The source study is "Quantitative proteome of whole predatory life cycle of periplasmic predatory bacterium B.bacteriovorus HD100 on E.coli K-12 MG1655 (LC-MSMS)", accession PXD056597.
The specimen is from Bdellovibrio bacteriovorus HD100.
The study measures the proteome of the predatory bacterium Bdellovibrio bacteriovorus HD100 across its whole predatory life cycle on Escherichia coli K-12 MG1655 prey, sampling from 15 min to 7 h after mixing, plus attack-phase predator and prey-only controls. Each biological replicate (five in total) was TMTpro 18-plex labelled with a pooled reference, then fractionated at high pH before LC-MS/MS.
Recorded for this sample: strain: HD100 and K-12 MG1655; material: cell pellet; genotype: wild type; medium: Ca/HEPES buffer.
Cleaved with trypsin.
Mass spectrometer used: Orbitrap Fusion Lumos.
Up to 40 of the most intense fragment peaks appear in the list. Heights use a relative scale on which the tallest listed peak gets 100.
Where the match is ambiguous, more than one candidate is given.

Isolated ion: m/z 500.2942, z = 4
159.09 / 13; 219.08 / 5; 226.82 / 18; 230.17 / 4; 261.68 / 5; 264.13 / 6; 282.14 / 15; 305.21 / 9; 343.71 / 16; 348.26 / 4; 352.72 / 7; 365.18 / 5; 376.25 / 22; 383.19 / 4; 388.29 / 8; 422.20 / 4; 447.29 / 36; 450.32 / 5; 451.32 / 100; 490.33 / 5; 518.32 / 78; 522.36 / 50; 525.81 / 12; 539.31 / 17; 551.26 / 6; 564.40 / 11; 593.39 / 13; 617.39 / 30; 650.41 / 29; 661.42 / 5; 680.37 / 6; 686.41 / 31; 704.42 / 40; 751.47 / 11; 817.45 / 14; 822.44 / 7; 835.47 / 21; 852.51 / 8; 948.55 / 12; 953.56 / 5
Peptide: (+304.21)-AAAVSMIPTTTGAAK(+304.21) - firm, 99%
PTMs: a TMTpro tag on the N-terminus and a TMTpro tag on K15
Formula: C75[13C]14H154N18[15N]4O26S
Intensity explained: 78%
Bond coverage: 14 of 14
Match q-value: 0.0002
Identified fragments:
- 219.08: internal-SM
- 261.68: y2++
- 305.21: intact tag
- 348.26: a1
- 376.25: b1
- 447.29: b2
- 451.32: y1
- 490.33: a3
- 518.32: b3
- 522.36: y2
- 525.81: y8++
- 593.39: y3
- 617.39: b4
- 650.41: y4
- 686.41: b5-H2O
- 704.42: b5
- 751.47: y5
- 817.45: b6-H2O
- 835.47: b6
- 852.51: y6
- 948.55: b7
- 953.56: y7